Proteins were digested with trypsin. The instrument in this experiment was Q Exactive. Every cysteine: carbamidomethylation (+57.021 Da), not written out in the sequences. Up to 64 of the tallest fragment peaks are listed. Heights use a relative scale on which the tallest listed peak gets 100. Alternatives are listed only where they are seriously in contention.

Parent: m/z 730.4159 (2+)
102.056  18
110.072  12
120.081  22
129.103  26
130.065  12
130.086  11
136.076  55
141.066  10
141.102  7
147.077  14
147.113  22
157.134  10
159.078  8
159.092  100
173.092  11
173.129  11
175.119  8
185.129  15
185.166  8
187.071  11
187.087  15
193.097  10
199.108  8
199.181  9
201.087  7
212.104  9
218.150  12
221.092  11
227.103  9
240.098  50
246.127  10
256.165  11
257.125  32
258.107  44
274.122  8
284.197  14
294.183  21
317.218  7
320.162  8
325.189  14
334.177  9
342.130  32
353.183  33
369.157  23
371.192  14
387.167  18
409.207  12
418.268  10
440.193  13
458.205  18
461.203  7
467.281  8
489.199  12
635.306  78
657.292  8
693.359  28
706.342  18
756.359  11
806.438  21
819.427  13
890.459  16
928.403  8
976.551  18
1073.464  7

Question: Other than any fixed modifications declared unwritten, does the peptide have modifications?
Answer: No modifications to list.

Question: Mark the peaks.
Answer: y1 +K at 147.113, y2 +A at 218.150, y3 +V at 317.218, y4 +T at 418.268, y7 +GSM at 693.359, y8 +I at 806.438, y10 +GL at 976.551, b2 +EQ at 258.107, b3 +L at 371.192, y1-H2O at 129.103, y1-NH3 at 130.086, b2-H2O at 240.098, b3-H2O at 353.183, a1 at 102.056, LLG internal at 284.197

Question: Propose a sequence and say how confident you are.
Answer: EQLLGLIGSMTVAK
Probability: 0.99
Further peaks fit a co-eluting peptide: EAWALALAPEDFK [z=2] - b2 at 201.087, y2 at 294.183, b3 at 387.167, y3 at 409.207, b4 at 458.205, y5 at 635.306, y6 at 706.342, y7 at 819.427, y8 at 890.459